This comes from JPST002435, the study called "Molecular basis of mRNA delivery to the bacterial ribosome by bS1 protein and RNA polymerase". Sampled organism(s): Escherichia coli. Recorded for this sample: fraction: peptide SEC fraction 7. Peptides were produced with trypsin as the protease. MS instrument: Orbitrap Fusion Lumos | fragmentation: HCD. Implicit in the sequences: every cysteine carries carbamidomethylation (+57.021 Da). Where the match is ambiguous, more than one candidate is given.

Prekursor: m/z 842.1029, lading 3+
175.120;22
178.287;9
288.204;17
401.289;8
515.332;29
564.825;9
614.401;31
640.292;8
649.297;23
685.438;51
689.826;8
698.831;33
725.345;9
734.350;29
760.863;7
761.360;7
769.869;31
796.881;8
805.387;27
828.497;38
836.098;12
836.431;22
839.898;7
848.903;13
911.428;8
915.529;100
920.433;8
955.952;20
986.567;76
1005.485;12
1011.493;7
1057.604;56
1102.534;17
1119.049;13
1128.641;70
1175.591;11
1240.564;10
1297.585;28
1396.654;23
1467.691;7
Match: GVTPVHFDSANDGVAAASE(me)AVNLLR - 0.90
Chemical formula: C109H174N32O37
Error: +6.0 ppm
Cleavages seen: 14 of 24
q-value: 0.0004
Protein: Pyruvate kinase II (pykA, P21599)
Position in protein: 422-446
Taxon: Escherichia coli
Neutral mass: 2523.287 Da
Residues whose order the peaks leave open: G1-A10, N11-D12
Assignments: y8 at 915.53, y9 at 986.57, y11 at 1128.64, y10 at 1057.60, y6 at 685.44, y7 at 828.50, b14^2 at 698.83, b16^2 at 769.87, y5 at 614.40, b15^2 at 734.35, y4 at 515.33, b13 at 1297.59, b17^2 at 805.39, b13^2 at 649.30, b14 at 1396.65, y1 at 175.12, parent-H2O^3+i at 836.43, b20^2 at 955.95, y2 at 288.20, b23^2 at 1119.05, b18^2 at 848.90, parent-H2O^3 at 836.10, b21^2 at 1005.49, b24^2 at 1175.59, b12 at 1240.56, y11^2 at 564.83, b15-H2O^2 at 725.35, b19^2 at 920.43, b19-H2O^2 at 911.43, b17-NH3^2 at 796.88, y3 at 401.29, b14-H2O^2 at 689.83, b13-H2O^2 at 640.29, b16-NH3^2 at 761.36, b18-H2O^2 at 839.90, b15 at 1467.69, b16-H2O^2 at 760.86, b10 at 1011.49